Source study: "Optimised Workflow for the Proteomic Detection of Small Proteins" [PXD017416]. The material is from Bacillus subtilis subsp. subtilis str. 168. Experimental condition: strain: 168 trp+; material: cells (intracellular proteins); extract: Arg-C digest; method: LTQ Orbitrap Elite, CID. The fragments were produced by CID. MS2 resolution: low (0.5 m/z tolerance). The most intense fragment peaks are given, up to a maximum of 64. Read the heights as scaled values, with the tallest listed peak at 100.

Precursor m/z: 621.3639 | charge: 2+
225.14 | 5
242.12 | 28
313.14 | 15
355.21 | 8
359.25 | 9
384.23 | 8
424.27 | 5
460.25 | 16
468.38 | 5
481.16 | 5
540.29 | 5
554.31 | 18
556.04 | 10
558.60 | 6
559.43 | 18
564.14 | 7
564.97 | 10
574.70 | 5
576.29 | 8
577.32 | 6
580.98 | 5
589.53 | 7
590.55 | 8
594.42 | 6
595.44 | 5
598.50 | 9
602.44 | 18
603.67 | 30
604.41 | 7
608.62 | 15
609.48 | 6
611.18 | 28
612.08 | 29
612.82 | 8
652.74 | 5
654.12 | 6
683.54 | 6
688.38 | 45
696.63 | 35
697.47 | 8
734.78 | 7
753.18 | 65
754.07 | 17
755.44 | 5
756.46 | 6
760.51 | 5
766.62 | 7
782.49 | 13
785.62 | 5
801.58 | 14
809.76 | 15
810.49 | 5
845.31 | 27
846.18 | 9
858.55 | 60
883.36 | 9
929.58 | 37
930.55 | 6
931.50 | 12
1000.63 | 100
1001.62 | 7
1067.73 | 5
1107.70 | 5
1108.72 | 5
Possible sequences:
#1 LQAAGLEVTAIR, near certain
Modifications: none; Chemical formula: C54H96N16O17; Calculated mass: 1240.7139 Da; Precursor error: -0.6 ppm; Intensity explained: 48%; Bonds covered: 10 of 11; Organism: Bacillus subtilis; Precursor neutral mass: 1240.713 Da; Order not fixed by the main ion series: A10-I11
Peaks accounted for:
- y3, 359.25
- y4, 460.25
- y5, 559.43
- y6, 688.38
- y7, 801.58
- y8, 858.55
- y9, 929.58
- y10, 1000.63
- y11++, 564.97
- b2, 242.12
- b3, 313.14
- b4, 384.23
- b6, 554.31
- b7, 683.54
- b8, 782.49
- b9, 883.36
- b11, 1067.73
- y11-H2O++, 556.04
- b2-NH3, 225.14
- b5-NH3, 424.27
- y9 isotope, 930.55
- y10 isotope, 1001.62